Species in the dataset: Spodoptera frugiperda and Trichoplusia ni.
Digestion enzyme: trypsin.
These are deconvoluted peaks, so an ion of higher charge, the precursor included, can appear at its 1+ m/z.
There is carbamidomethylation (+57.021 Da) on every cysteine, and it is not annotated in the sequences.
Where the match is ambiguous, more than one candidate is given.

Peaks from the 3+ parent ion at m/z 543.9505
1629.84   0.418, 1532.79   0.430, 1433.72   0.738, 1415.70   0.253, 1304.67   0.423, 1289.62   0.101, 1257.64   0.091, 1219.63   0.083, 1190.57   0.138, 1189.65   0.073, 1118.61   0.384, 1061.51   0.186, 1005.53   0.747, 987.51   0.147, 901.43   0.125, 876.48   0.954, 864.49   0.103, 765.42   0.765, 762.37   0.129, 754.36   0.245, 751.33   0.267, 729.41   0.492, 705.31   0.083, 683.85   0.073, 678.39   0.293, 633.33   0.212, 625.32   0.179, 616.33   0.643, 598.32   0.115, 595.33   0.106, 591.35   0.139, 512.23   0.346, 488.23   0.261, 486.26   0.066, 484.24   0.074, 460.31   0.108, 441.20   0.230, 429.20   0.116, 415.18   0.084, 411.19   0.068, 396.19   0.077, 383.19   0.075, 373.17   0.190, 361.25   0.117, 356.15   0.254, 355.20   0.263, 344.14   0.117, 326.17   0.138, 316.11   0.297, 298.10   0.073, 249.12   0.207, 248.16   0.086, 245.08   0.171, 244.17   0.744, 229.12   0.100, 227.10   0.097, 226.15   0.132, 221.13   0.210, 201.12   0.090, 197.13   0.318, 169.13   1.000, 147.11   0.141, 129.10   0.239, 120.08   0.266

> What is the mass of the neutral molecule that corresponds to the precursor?
It comes to 1628.830 Da, via (m/z − 1.00728) × 3.

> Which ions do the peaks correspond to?
ion	m/z
a_2	169.13
y_7	876.48
y_8	1005.53
y_2	244.17
y_12	1433.72
y_5	616.33
y_6	729.41
y_13	1532.79
y_11	1304.67
parent	1629.84
y_9	1118.61
b_5	512.23
b_2	197.13
internal-EDA	316.11
imm F	120.08
y_3-H2O	355.20
y_4	488.23
y_12-H2O	1415.70
b_7	754.36
y_1-H2O	129.10
b_4	441.20
b_6	625.32
internal-ED	245.08
y_8-H2O	987.51
y_1	147.11
b_3	326.17
y_2-H2O	226.15
b_8	901.43
internal-VED	344.14
internal-EDAL	429.20
y_5-H2O	598.32
y_10 2+	595.33
internal-VE	229.12
internal-EP	227.10
b_11	1257.64
internal-VE-CO	201.12
a_5	484.24
internal-EDA-H2O	298.10
y_10	1189.65
internal-IKDE	486.26

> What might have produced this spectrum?
- PVEDALEFIKDEPK (99%)

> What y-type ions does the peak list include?
y1, y2, y4, y5, y6, y7, y8, y9, y10, y11, y12 and y13.

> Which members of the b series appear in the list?
b2, b3, b4, b5, b6, b7, b8 and b11.

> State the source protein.
39S ribosomal protein L37, mitochondrial (LOC113504867, A0A7E5WS78, Trichoplusia ni), residues 43 to 56.